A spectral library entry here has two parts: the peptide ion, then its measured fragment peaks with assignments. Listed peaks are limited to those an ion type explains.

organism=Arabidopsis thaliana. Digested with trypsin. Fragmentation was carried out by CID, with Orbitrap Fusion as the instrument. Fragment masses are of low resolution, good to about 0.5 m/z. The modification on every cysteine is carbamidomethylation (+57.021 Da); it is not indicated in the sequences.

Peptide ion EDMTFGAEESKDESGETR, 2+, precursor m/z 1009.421
peak 1541.65 30 [y14], peak 1394.67 22 [y13], peak 1266.70 22 [y11], peak 1137.74 42 [y10], peak 1000.41 100 [p-H2O^2], peak 921.50 46 [y8]
peak 904.38 23 [y8-NH3], peak 887.36 72 [y16^2], peak 881.29 39 [b8], peak 793.31 33 [y7], peak 771.36 64 [y14^2], peak 678.41 65 [y6]
peak 549.22 47 [y5]
Conf.: 99%

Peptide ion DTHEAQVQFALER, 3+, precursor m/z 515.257
peak 781.37 13 [b7], peak 763.35 15 [y6 or b7-H2O], peak 682.26 32 [b6], peak 636.46 19 [y5 isotope], peak 635.43 97 [y5], peak 620.92 16 [b11^2]
peak 564.32 89 [b10^2], peak 528.83 37 [b9^2], peak 489.28 23 [y4 isotope], peak 488.32 67 [y4], peak 455.24 100 [b8^2], peak 417.28 53 [y3]
peak 391.16 61 [b7^2], peak 382.26 14 [y6^2 or b7-H2O^2]
Conf.: 99%